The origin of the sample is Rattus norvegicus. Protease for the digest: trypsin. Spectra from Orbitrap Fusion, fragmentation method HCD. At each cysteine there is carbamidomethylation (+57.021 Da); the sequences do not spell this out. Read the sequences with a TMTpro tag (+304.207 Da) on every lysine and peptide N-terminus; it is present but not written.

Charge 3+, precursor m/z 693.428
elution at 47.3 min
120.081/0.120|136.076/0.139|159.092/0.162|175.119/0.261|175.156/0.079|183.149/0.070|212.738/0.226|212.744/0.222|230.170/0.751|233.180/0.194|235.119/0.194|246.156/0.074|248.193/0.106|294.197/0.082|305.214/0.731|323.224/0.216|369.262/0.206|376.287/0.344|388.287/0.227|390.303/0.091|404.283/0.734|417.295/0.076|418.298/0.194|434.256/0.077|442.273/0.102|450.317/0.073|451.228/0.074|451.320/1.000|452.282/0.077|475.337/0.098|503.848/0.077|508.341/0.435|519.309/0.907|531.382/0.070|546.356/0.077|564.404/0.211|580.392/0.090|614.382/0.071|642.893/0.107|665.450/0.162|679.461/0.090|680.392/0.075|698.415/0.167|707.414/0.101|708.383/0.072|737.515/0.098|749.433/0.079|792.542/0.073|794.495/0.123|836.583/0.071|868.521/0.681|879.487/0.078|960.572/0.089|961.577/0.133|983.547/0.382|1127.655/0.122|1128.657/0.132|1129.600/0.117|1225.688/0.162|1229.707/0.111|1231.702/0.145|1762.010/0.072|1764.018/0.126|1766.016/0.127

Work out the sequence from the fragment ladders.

Precursor m/z 693.428 at 3+ works out to 2077.262 Da neutral mass.

y ions, from the C-terminus, starting at water plus a proton (19.018):
y1 451.320: +432.302 = K(+304.21)
y2 564.404: +113.084 = L/I
y3 665.450: +101.046 = T
y4 794.495: +129.045 = E
y(n) 1129.600: +335.105 = an unassigned stretch
From the final y ion to the whole peptide (MH+): 948.67 = an unassigned stretch

b ions, from the N-terminus, starting at a proton (1.007):
b1 737.515: +736.508 = K(+304.21) with the terminal +304.21
b2 836.583: +99.068 = V

The complement of y 1129.600 lies 113.09 from b 836.583: L/I

That gives KVL(335.105 Da)ETLK; these steps do not settle the rest. Mass does not tell L from I, so L stands for either.

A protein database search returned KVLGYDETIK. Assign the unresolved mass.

- GYD: calculated 335.112, observed 335.105
Total: 2077.260 Da calculated, 2077.262 Da from the precursor.

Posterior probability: 99%
Interpreted peaks:
136.076	immonium Y
305.214	tag ion
369.262	b1++
451.320	y1
475.337	b3++
503.848	b4++
564.404	y2
642.893	b6++
665.450	y3
698.415	b7-H2O++
707.414	b7++
737.515	b1
794.495	y4
836.583	b2
1129.600	y7